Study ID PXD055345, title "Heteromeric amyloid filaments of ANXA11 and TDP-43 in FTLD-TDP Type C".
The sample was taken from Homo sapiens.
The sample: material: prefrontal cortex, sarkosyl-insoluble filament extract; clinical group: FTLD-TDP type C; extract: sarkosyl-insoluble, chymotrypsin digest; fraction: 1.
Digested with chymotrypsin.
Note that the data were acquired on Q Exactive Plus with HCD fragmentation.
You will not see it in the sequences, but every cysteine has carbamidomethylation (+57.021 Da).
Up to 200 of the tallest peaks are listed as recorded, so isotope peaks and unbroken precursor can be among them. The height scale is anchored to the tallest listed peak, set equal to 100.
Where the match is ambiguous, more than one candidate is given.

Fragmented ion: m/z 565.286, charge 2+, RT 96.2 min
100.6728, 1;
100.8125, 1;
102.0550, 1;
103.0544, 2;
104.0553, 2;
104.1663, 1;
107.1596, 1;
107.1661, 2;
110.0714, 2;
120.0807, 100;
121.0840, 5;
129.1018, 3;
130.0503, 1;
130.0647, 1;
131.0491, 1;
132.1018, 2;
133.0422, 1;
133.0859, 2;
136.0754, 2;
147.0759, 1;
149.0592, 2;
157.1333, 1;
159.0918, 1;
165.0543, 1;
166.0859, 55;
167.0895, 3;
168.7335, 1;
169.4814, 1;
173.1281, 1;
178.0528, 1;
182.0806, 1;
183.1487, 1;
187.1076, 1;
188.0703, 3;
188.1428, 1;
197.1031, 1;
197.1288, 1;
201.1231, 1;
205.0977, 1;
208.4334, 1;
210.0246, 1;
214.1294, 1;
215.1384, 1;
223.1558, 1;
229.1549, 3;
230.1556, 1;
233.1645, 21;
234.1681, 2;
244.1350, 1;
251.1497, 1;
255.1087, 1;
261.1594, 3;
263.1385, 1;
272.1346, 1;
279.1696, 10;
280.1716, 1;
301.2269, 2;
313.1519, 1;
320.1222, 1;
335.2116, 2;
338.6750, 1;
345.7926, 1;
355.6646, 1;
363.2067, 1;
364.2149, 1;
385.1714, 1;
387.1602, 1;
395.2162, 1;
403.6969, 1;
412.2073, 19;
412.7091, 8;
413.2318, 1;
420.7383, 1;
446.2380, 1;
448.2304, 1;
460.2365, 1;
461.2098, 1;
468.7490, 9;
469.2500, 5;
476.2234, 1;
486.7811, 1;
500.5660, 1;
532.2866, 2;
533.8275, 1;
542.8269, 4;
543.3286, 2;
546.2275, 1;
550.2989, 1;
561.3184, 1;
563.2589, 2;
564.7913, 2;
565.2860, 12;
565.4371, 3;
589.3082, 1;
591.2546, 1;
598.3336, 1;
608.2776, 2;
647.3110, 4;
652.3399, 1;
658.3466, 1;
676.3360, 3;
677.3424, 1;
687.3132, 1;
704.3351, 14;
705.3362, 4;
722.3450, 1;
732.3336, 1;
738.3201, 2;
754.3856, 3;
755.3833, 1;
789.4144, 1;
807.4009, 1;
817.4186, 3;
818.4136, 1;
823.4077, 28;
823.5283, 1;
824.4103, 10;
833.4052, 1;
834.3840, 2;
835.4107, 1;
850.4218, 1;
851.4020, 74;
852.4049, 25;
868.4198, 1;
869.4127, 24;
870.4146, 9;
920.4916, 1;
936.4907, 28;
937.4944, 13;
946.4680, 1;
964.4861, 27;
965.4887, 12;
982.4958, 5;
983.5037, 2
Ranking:
1. FIDRDGFLF (70%)
2. FLDRDGFLF (25%)
Leucine and isoleucine cannot be told apart here.
Ions assigned, assuming the first:
120.0807	immonium F
851.4020	b7
166.0859	y1
936.4907	a8
823.4077	a7
964.4861	b8
852.4049	b7 isotope
869.4127	y7
233.1645	a2
704.3351	b6
937.4944	a8 isotope
565.2860	parent²⁺
965.4887	b8 isotope
824.4103	a7 isotope
279.1696	y2
870.4146	y7 isotope
982.4958	y8
121.0840	immonium F isotope
705.3362	b6 isotope
647.3110	b5
754.3856	y6
261.1594	b2
676.3360	a6
167.0895	y1 isotope
234.1681	a2 isotope
532.2866	b4
983.5037	y8 isotope
834.3840	b7-NH3
205.0977	internal GF
755.3833	y6 isotope
387.1602	internal DRD
320.1222	internal DGF
687.3132	b6-NH3
272.1346	internal DR
476.2234	internal RDGF
677.3424	a6 isotope
280.1716	y2 isotope
946.4680	b8-H2O